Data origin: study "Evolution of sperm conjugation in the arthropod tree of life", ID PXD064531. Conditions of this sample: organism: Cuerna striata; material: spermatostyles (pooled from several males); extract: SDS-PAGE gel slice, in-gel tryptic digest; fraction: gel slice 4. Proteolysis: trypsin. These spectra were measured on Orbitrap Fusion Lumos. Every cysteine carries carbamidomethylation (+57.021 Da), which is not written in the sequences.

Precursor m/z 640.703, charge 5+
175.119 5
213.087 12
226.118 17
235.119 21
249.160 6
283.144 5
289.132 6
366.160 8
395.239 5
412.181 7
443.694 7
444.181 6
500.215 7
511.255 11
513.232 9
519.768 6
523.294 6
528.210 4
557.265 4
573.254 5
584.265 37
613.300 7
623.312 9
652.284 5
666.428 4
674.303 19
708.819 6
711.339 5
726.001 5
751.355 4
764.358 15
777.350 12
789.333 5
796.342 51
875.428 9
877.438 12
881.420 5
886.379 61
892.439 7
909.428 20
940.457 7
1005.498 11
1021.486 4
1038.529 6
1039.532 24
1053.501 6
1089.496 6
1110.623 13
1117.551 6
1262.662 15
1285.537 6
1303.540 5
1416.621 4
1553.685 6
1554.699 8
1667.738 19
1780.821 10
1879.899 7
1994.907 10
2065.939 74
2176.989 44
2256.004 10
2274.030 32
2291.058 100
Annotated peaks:
ion	m/z
y1	175.119
y4	573.254
y5	674.303
y6	789.333
y7	886.379
y7²⁺	443.694
y10	1303.540
y10²⁺	652.284
y11	1416.621
y11²⁺	708.819
y12	1553.685
y12²⁺	777.350
y13	1667.738
y14	1780.821
y15	1879.899
y15²⁺	940.457
y16	1994.907
y17	2065.939
y19	2291.058
y19³⁺	764.358
b2	235.119
b3	366.160
b4	513.232
b5	584.265
b7	796.342
b8	909.428
b16²⁺	892.439
y10-H2O	1285.537
y18-NH3	2176.989
y19-NH3	2274.030
PD internal	213.087
PQ internal	226.118
CK internal	289.132
PQAD internal	412.181
y12 M+1	1554.699
Ranking:
#1 PHMFAPDIPQADVINHLECKPDTTHCR: 0.99
Backbone bonds with an ion: 19 of 26
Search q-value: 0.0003
Observed mass: 3198.479 Da